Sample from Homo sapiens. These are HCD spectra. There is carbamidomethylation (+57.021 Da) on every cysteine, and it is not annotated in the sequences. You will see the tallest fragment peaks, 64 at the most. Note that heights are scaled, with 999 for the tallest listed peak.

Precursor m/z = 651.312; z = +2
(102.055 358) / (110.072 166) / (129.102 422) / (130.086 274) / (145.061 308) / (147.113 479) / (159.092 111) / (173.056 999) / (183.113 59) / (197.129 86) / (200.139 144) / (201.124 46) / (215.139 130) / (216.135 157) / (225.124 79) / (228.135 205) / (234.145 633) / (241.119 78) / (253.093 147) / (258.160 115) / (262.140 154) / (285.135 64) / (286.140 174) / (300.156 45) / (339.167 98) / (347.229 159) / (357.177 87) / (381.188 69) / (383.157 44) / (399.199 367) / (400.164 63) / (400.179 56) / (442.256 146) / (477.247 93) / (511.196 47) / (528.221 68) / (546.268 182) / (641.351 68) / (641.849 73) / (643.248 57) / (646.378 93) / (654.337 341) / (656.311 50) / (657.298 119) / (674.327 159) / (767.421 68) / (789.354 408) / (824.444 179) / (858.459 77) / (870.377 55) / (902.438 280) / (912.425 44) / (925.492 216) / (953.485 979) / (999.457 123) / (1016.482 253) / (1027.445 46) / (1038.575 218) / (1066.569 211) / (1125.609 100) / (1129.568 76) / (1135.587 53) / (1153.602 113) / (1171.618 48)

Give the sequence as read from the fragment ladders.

The precursor m/z of 651.312 at charge 2+ translates to a neutral mass of 1300.609 Da.

We read the y series from the C-terminus, starting from water plus a proton (19.018):
y1 147.113: +128.095 = K
y2 262.140: +115.027 = D
y3 399.199: +137.059 = H
y4 546.268: +147.069 = F
y5 674.327: +128.059 = Q
y6 789.354: +115.027 = D
y7 902.438: +113.084 = L/I
y8 1016.482: +114.044 = N
y9 1129.568: +113.086 = L/I
From the last y ion to the intact peptide (MH+): 172.05 = a gap that fits D + G (order open)

b-ion ladder, read starting at the N-terminus, from a single proton (1.007):
b 173.056: +172.049 = a gap that fits D + G (order open)
b 286.140: +113.084 = L/I
b 400.179: +114.039 = N

From these steps alone: <172.049>LNLDQFHDK. I and L are not distinguished.

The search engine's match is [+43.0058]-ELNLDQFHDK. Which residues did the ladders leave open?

The gap of 172.049 is [+43.0058]-E, calculated 172.048.
Its calculated mass is 1300.605 Da, and the precursor gives 1300.609.

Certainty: firm
Peak identities: E immonium (102.06), H immonium (110.07), y1-H2O (129.10), y1-NH3 (130.09), a1 (145.06), y1 (147.11), b1 (173.06), internal LN-CO (200.14), internal LN (228.14), internal HD (253.09), y2 (262.14), internal FH (285.14), b2 (286.14), internal LDQ (357.18), y3-H2O (381.19), b3-NH3 (383.16), y3 (399.20), internal FHD (400.16), b3 (400.18), internal DQFH (528.22), y4 (546.27), y5-H2O (656.31), y5-NH3 (657.30), y5 (674.33), y6 (789.35), y7 (902.44), y8-NH3 (999.46), y8 (1016.48), y9 (1129.57)